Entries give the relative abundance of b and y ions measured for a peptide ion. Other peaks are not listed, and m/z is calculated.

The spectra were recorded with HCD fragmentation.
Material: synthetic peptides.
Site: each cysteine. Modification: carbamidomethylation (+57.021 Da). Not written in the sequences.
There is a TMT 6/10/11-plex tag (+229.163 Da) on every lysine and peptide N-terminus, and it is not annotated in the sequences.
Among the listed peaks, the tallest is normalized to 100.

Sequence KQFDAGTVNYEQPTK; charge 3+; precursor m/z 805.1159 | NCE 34
287.692	5	y3++
294.218	3	b1++
358.247	6	b2++
376.276	38	y1
431.781	5	b3++
477.323	25	y2
489.295	75	b4++
524.813	14	b5++
553.324	37	b6++
574.376	100	y3
587.428	12	b1
603.848	45	b7++
653.382	16	b8++
702.435	9	y4
710.403	38	b9++
715.487	7	b2
791.935	5	b10++
831.477	11	y5
856.456	5	b11++
862.555	3	b3
920.486	2	b12++
977.582	22	b4
994.541	6	y6
1048.619	6	b5
1105.641	9	b6
1108.584	6	y7
1206.688	8	b7
1305.757	3	b8
1419.800	6	b9
1436.758	1	y11

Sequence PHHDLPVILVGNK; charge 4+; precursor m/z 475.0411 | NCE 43
301.174	7	b3++
358.688	100	b4++
376.276	16	y1
415.230	73	b5++
463.756	52	b6++
490.319	12	y2
513.290	16	b7++
547.340	42	y3
569.832	1	b8++
601.341	3	b3
646.409	8	y4
716.368	17	b4
829.452	17	b5
1025.573	2	b7

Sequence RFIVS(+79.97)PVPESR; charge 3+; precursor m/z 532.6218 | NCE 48
175.119	48	y1
193.639	54	b1++
244.627	8	y4++
262.151	100	y2
267.173	32	b2++
323.716	24	b3++
373.250	9	b4++
386.271	18	b1
391.194	11	y3
488.246	80	y4
533.340	11	b2
587.315	8	y5
646.424	14	b3
684.367	25	y6
745.492	4	b4

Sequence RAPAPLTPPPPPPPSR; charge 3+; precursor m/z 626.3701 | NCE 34
175.119	5	y1
228.632	1	y4++
277.158	9	y5++
313.203	7	b4++
325.685	28	y6++
359.204	1	y3
361.729	15	b5++
374.211	65	y7++
386.271	3	b1
418.271	17	b6++
422.737	65	y8++
456.257	5	y4
457.308	2	b2
468.795	51	b7++
471.264	100	y9++
517.321	31	b8++
521.788	2	y10++
553.309	18	y5
565.848	18	b9++
614.374	4	b10++
625.398	5	b4
650.362	32	y6
662.901	2	b11++
747.415	54	y7
835.535	8	b6
844.468	39	y8
936.583	37	b7
941.520	18	y9
1042.568	2	y10

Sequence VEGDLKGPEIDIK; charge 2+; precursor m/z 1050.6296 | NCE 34
329.239	17	b1
376.276	48	y1
458.281	20	b2
489.360	100	y2
515.303	5	b3
550.839	3	b6++
579.350	2	b7++
604.387	19	y3
630.330	61	b4
679.426	8	y8++
692.398	12	b9++
717.471	13	y4
735.968	41	y9++
743.414	13	b5
748.940	2	b10++
793.482	2	y10++
806.453	47	b11++
821.993	13	y11++
846.513	3	y5
862.995	5	b12++
886.514	10	y12++
943.566	22	y6
1000.588	48	y7
1100.672	39	b6
1157.693	19	b7
1254.746	2	b8
1357.846	10	y8
1383.788	17	b9
1470.930	18	y9
1496.872	8	b10
1585.957	2	y10
1611.899	52	b11
1642.978	7	y11
1724.984	5	b12
1772.021	7	y12

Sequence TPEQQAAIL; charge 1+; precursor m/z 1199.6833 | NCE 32
331.218	76	b1
428.271	1	b2
557.313	39	b3
685.372	44	b4
813.430	64	b5
869.473	13	y8
884.468	67	b6
955.505	100	b7
1068.589	52	b8

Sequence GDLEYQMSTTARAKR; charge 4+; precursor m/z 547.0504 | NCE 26
175.119	10	y1
373.898	3	y8+++
402.219	10	b2
415.780	3	y5++
417.578	15	y9+++
460.264	20	y10+++
466.304	8	y6++
514.619	51	y11+++
515.303	42	b3
516.827	15	y7++
557.633	3	y12+++
560.343	100	y8++
595.328	14	y13+++
625.864	100	y9++
644.345	100	b4
671.028	20	b14+++
689.893	31	y10++
771.425	8	y11++
807.409	20	b5
935.467	14	b6